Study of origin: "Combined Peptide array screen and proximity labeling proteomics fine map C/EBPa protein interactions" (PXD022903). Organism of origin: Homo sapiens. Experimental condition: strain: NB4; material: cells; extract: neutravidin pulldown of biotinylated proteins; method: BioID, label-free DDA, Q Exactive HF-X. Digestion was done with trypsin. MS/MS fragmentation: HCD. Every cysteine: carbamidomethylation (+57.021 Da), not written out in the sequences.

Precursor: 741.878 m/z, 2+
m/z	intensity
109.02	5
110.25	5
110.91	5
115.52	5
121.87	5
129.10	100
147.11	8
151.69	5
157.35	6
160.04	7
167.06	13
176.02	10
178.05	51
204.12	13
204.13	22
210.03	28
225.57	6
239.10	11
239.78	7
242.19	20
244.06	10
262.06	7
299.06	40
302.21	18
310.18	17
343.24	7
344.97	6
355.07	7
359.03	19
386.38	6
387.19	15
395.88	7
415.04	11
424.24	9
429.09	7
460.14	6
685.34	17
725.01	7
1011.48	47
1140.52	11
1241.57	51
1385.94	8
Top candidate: IKTEPLDFNDYK (confidence 99%)
PTMs: none; Molecular formula: C68H103N15O22; Theoretical neutral mass: 1481.7402 Da; Matched intensity: 42%; Cleavages seen: 6 of 11; Source protein: Zinc finger E-box-binding homeobox 2 (ZEB2, O60315); Observed mass: 1481.741 Da; Residues whose order the peaks leave open: P5-D10
Fragment assignments:
129.10 → y1-H2O
147.11 → y1
242.19 → b2
310.18 → y2
343.24 → b3
685.34 → y11++
1011.48 → y8
1140.52 → y9
1241.57 → y10